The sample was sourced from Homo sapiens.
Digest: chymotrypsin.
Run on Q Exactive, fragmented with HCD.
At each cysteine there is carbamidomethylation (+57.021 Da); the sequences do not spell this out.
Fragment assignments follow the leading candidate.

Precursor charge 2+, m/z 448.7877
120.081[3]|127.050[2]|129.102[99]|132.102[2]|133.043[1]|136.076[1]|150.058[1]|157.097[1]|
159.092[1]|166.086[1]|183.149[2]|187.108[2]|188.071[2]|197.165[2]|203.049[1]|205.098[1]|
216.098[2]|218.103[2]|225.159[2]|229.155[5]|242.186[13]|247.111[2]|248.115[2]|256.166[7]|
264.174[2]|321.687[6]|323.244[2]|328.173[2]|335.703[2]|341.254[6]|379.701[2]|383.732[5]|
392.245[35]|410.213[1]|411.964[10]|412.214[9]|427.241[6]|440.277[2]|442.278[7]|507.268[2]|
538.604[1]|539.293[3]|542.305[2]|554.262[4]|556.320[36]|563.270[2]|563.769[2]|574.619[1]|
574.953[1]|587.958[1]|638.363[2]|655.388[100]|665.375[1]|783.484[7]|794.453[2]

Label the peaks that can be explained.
{"y(1)": 132.102, "y(2)": 229.155, "y(4)": 442.278, "y(5)": 556.320, "y(6)": 655.388, "y(7)": 783.484, "y(7)++": 392.245, "b(2)": 242.186, "b(3)": 341.254, "y(5)-NH3": 539.293, "y(6)-NH3": 638.363, "y(7)-NH3++": 383.732, "b(2)-NH3": 225.159, "b(3)-H2O": 323.244, "prec-NH3++": 440.277, "internal-NGR": 328.173, "internal-VNGR": 427.241}

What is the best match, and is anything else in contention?
IKVNGRPL (99%)